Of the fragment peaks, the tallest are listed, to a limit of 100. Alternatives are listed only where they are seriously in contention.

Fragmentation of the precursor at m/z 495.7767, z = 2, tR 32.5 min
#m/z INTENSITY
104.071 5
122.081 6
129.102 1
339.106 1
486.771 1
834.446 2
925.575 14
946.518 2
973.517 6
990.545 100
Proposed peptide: RTFPGVASR
Match probability: 0.60
Assigned peaks:
990.55  precursor
834.45  y8
486.77  precursor-H2O^2+

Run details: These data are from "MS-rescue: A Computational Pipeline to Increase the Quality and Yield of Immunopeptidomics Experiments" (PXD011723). The sample under study is from Homo sapiens. Sample conditions: strain: Jurkat; material: cells; health: T-cell acute lymphoblastic leukemia; treatment: lysis with sodium deoxycholate; dose: 0.25% (w/v); extract: HLA class I immunoprecipitation (W6/32); fraction: pooled odd fractions. Digestion: none; peptides measured without protease treatment. The instrument used was Orbitrap Fusion Lumos.